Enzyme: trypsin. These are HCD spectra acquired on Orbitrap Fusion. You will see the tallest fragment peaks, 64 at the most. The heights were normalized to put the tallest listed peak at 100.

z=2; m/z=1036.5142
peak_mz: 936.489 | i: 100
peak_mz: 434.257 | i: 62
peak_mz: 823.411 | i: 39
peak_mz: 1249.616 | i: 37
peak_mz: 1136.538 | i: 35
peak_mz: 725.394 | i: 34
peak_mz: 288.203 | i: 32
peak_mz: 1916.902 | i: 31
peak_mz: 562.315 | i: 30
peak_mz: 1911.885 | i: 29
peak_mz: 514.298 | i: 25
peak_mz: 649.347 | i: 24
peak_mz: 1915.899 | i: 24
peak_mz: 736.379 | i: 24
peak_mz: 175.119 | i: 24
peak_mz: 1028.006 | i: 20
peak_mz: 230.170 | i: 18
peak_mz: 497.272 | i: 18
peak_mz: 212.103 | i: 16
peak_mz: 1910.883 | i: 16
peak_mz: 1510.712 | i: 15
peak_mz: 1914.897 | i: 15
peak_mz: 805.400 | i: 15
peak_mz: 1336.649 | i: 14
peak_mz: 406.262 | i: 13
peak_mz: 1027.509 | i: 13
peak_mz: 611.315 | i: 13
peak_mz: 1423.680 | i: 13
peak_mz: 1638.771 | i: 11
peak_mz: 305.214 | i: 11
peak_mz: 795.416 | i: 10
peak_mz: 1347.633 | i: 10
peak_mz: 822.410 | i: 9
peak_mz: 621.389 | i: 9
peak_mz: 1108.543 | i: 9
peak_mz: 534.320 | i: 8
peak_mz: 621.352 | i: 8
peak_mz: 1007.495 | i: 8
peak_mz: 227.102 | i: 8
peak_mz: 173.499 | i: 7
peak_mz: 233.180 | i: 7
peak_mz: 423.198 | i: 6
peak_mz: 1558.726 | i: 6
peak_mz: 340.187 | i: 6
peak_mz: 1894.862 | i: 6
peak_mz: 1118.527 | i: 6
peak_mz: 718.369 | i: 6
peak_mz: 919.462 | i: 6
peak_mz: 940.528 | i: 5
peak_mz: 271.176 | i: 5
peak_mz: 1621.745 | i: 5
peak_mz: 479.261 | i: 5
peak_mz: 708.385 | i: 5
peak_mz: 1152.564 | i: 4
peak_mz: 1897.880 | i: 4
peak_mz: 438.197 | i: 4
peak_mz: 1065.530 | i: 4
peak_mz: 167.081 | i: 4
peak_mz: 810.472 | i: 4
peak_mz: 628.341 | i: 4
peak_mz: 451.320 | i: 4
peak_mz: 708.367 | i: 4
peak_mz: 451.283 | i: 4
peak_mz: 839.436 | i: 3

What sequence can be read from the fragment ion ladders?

Precursor at m/z 1036.5142 and 2+, hence neutral mass 2071.014 Da.

From a start of water plus a proton (19.018), the y ions read from the C-terminal end:
y1 175.119: +156.101 = R
y2 288.203: +113.084 = L/I
y4 514.298: +226.095 = maybe E + P; order not shown
y5 628.341: +114.043 = N
y6 725.394: +97.053 = P
y7 839.436: +114.042 = N
y8 936.489: +97.053 = P
y9 1065.530: +129.041 = E
y10 1152.564: +87.034 = S
y11 1249.616: +97.052 = P
y12 1336.649: +87.033 = S
y13 1423.680: +87.031 = S
y14 1510.712: +87.032 = S
y15 1638.771: +128.059 = Q
Subtract the last y ion from the whole peptide (MH+): 433.25 = E with the terminal +304.21

b ladder (N-terminus first), start = proton (1.007):
b1 434.257: +433.250 = E with the terminal +304.21
b2 562.315: +128.058 = Q
b3 649.347: +87.032 = S
b4 736.379: +87.032 = S
b5 823.411: +87.032 = S
b7 1007.495: +184.084 = maybe P + S; order not shown
b8 1136.538: +129.043 = E
b10 1347.633: +211.095 = maybe N + P; order not shown
b12 1558.726: +211.093 = maybe N + P; order not shown

Putting the steps together: [+304.2071]-EQSSSPSEPNPN<gap 226.095>LR. This is not a full sequence. Any L could be I.

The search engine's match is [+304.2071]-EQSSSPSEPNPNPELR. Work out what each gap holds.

- PE: calculated 226.095, observed 226.095
Its calculated mass is 2071.014 Da, and the precursor gives 2071.014.

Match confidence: confident, 99%
Ion assignments: y_1 (175.12), internal-PN (212.10), internal-EP (227.10), y_2-NH3 (271.18), y_2 (288.20), intact tag (305.21), internal-PEL (340.19), a_1 (406.26), internal-PNPN (423.20), b_1 (434.26), internal-EPNP (438.20), y_4-NH3 (497.27), y_4 (514.30), a_2 (534.32), b_2 (562.32), y_5-NH3 (611.32), a_3 (621.35), y_5 (628.34), b_3 (649.35), y_6-NH3 (708.37), a_4 (708.39), b_4-H2O (718.37), y_6 (725.39), b_4 (736.38), a_5 (795.42), b_5-H2O (805.40), y_7-NH3 (822.41), b_5 (823.41), y_7 (839.44), y_8-NH3 (919.46), y_8 (936.49), b_7 (1007.50), precursor-H2O++ (1027.51), precursor-NH3++ (1028.01), y_9 (1065.53), a_8 (1108.54), b_8-H2O (1118.53), b_8 (1136.54), y_10 (1152.56), y_11 (1249.62), y_12 (1336.65), b_10 (1347.63), y_13 (1423.68), y_14 (1510.71), b_12 (1558.73), y_15-NH3 (1621.75), y_15 (1638.77)